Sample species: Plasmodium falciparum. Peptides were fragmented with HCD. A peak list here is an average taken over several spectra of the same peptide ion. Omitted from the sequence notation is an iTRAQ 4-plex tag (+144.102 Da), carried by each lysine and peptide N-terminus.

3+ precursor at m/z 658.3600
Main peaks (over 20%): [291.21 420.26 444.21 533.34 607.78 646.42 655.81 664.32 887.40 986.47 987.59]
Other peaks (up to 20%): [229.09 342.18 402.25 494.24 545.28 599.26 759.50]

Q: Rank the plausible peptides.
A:
1) GTNQNNNVNNILLEK [high]

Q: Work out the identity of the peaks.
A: y1+ = 291.21 | y2+ = 420.26 | y3+ = 533.34 | y4+ = 646.42 | y5+ = 759.50 | y7+ = 987.59 | b4+ = 545.28 | b7+ = 887.40 | b8+ = 986.47 | y2-H2O+ = 402.25 | int NN = 229.09 | int NNI = 342.18